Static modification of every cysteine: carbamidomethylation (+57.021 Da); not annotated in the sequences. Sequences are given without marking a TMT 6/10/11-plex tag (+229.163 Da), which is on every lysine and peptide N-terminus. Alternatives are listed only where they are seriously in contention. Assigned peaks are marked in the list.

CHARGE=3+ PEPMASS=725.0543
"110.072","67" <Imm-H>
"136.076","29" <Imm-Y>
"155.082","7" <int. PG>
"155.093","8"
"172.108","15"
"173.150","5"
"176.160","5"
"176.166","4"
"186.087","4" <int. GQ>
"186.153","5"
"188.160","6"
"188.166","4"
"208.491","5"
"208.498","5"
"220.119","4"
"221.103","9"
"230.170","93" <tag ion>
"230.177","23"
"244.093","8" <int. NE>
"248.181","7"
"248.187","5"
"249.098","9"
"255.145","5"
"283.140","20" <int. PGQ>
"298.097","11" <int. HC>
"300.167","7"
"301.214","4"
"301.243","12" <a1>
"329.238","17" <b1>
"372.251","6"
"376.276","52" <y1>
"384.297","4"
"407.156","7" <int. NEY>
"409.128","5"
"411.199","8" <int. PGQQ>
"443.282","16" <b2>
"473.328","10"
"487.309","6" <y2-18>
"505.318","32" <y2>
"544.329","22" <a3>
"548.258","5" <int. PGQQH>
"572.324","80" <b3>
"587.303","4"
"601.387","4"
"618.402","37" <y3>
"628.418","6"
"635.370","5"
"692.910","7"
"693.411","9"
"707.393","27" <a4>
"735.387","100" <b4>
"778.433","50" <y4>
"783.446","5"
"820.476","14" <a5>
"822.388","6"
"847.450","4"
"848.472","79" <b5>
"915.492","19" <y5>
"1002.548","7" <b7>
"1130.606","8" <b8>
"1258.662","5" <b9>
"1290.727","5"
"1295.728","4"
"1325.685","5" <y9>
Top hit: VNEYLPGQQHCLEK
Estimated probability: 99%
Modified residues: only the fixed ones; Molecular formula: C90[13C]8H155N23[15N]2O28S; Monoisotopic mass: 2172.1403 Da; Explained intensity: 79%; Bonds covered: 12 of 13; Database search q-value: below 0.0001; Source protein: FERM, ARHGEF and pleckstrin domain-containing protein 2 (FARP2, O94887); Species: Homo sapiens; Neutral mass: 2172.141 Da; Order not fixed by the main ion series: P6-G7

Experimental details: Derived from Homo sapiens. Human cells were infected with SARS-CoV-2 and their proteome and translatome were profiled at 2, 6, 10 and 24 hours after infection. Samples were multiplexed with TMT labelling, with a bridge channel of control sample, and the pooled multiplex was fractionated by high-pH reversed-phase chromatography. Experimental condition: run type: fraction series; material: cells; fraction: 4. Digestion of the proteins employed trypsin. Fragmentation: HCD; instrument: Q Exactive HF.